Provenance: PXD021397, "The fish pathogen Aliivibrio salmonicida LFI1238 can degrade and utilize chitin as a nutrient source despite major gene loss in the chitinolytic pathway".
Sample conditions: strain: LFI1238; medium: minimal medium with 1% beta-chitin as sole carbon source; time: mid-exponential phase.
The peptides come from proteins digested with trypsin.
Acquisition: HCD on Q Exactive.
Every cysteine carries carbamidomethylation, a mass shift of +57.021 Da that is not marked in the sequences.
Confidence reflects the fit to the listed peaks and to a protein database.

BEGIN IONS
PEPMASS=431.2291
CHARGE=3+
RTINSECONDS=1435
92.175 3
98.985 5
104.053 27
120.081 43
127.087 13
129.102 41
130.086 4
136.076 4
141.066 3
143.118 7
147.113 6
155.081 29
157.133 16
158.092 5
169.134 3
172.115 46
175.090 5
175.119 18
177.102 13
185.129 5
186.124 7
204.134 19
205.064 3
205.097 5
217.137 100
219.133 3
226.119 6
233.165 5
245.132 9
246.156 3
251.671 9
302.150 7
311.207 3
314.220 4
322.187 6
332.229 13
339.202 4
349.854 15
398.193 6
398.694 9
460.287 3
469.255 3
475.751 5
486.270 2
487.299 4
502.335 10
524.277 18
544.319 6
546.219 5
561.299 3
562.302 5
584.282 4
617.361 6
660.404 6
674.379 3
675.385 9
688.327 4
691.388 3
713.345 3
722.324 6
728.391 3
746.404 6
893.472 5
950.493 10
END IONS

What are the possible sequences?
MIPGFEDGIKGK (99%)

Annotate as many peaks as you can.
imm M = 104.053, imm F = 120.081, int(PG-CO) = 127.087, y1-H2O = 129.102, y1-NH3 = 130.086, y1 = 147.113, int(PG) = 155.081, int(GF-CO) = 177.102, y2-H2O = 186.124, y2 = 204.134, int(GF) = 205.097, a2 = 217.137, b2 = 245.132, y5++ = 251.671, int(PGF) = 302.150, y3-H2O = 314.220, y3 = 332.229, y10+++ = 349.854, y9++ = 475.751, y5 = 502.335, y10++ = 524.277, int(PGFED) = 546.219, y6 = 617.361, y7-H2O = 728.391, y7 = 746.404, y8 = 893.472, y9 = 950.493